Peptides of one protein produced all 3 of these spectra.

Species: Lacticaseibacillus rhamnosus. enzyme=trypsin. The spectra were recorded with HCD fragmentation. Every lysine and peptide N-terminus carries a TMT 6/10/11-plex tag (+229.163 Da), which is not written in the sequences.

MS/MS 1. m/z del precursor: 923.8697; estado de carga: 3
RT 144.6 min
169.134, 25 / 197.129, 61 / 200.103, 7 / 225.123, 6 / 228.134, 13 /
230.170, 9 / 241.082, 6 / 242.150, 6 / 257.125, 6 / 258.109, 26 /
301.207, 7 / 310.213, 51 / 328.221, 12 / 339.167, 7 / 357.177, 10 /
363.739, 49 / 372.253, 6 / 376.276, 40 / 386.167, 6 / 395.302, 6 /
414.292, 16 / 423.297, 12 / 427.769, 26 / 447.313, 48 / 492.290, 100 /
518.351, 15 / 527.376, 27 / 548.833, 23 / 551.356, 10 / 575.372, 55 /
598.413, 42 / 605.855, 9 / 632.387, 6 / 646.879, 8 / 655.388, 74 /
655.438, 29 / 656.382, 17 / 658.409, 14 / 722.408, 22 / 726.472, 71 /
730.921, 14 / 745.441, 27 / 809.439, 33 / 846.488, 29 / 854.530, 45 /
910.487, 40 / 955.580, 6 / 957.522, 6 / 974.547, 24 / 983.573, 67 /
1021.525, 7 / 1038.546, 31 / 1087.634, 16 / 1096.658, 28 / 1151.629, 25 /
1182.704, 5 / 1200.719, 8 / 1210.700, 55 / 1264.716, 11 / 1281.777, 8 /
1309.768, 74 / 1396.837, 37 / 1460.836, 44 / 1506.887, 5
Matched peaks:
  376.276 y1
  447.313 y2
  518.351 y3
  575.372 y4
  722.408 y5
  809.439 y6
  910.487 y7
  1038.546 y8
  1151.629 y9
  1264.716 y10
  1460.836 y12
  730.921 y12^2
  301.207 b1
  414.292 b2
  527.376 b3
  598.413 b4
  655.438 b5
  726.472 b6
  854.530 b7
  983.573 b8
  1096.658 b9
  1210.700 b10
  1309.768 b11
  658.409 y5-64
  745.441 y6-64
  846.488 y7-64
  974.547 y8-64
  1021.525 y8-17
  1087.634 y9-64
  1200.719 y10-64
  1396.837 y12-64
  955.580 a8
  1182.704 a10
  1281.777 a11
  169.134 int. VP-28
  197.129 int. VP
  200.103 int. AQ
  228.134 int. LN
  242.150 int. IQ
  257.125 int. GAQ
  258.109 int. QE
  310.213 int. PVI
  339.167 int. ELN-18
  357.177 int. ELN
  386.167 int. GAQE
  423.297 int. PVII
  551.356 int. PVIIQ
  230.170 tag ion
Top candidate: AILAGAQELNVPVIIQTSM[+15.9949]GAAK
Confidence in the match: high, 99%
Alternatives: none

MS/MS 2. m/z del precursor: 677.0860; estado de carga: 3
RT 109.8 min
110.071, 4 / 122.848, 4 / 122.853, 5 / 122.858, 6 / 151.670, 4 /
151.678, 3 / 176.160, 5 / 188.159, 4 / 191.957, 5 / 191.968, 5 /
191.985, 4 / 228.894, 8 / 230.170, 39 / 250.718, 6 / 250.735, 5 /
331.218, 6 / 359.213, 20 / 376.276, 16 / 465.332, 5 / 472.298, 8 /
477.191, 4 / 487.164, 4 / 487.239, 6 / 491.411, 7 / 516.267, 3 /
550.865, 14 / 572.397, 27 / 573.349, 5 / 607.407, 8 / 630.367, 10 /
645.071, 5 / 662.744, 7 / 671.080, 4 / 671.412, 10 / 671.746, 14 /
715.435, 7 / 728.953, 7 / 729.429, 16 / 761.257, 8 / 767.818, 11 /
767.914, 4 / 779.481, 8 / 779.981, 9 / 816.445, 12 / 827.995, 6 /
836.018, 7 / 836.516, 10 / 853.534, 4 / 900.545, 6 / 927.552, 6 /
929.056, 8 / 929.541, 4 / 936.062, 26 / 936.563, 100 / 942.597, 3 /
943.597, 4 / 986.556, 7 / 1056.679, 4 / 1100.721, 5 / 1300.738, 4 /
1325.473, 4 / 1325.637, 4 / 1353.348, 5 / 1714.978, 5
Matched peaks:
  376.276 y1
  572.397 y3
  465.332 y4^2
  1100.721 y6
  550.865 y6^2
  607.407 y7^2
  728.953 y9^2
  779.481 y10^2
  836.018 y11^2
  359.213 b1
  472.298 b2
  573.349 b3
  630.367 b4
  816.445 b5
  929.541 b6
  986.556 b7
  729.429 b9^2
  331.218 a1
  671.080 precursor-18^3
  671.412 precursor-17^3
  230.170 tag ion
  671.746 precursor-17^3 13C
  779.981 y10^2 13C
  836.516 y11^2 13C
Top candidate: EITGWIGNKPVK
Confidence in the match: high, 99%
Alternatives: none

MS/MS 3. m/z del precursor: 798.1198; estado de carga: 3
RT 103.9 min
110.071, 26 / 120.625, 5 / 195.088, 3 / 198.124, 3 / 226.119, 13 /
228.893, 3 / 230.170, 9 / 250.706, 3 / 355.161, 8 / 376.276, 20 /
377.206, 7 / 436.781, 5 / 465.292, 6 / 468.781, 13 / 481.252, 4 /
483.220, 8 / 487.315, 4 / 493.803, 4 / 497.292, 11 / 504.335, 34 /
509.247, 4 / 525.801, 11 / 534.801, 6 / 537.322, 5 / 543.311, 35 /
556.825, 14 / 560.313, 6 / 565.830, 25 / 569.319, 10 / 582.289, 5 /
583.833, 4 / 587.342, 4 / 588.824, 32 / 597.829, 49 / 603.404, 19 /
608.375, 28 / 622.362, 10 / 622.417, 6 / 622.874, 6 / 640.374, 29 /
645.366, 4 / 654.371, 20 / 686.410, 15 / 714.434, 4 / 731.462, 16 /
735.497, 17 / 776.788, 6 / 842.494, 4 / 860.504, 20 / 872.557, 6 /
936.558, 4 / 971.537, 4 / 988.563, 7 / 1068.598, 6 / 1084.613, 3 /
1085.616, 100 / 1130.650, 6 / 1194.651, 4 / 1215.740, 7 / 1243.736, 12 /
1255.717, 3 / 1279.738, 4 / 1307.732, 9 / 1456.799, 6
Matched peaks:
  376.276 y1
  504.335 y2
  603.404 y3
  731.462 y4
  860.504 y5
  988.563 y6
  1085.616 y7
  543.311 y7^2
  1255.717 y9
  1456.799 y12
  377.206 b1
  587.342 b3
  686.410 b4
  936.558 b6
  468.781 b6^2
  497.292 b7^2
  525.801 b8^2
  569.319 b9^2
  1194.651 b10
  597.829 b10^2
  1307.732 b11
  654.371 b11^2
  714.434 y4-17
  842.494 y5-18
  971.537 y6-17
  1068.598 y7-17
  534.801 y7-17^2
  622.417 b4-64
  735.497 b5-64
  872.557 b6-64
  560.313 b9-18^2
  1130.650 b10-64
  588.824 b10-18^2
  1243.736 b11-64
  645.366 b11-18^2
  1279.738 a11
  776.788 precursor-64^3
  195.088 int. HG
  198.124 int. PQ-28
  226.119 int. PQ
  355.161 int. PQE
  483.220 int. PQEQ
  582.289 int. PQEQV
  110.071 imm. H
  230.170 tag ion
Top candidate: M[+15.9949]PLVLHGGSGIPQEQVQK
Confidence in the match: high, 99%
Alternatives: none

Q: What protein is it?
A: Class II fructose-1,6-bisphosphate aldolase (fba, A0A0D6UFA6).

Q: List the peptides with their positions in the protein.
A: AILAGAQELNVPVIIQTSMGAAK (33-55), MPLVLHGGSGIPQEQVQK (202-219), EITGWIGNKPVK (276-287).

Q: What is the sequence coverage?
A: Coverage: 53 of 293 residues, 18%.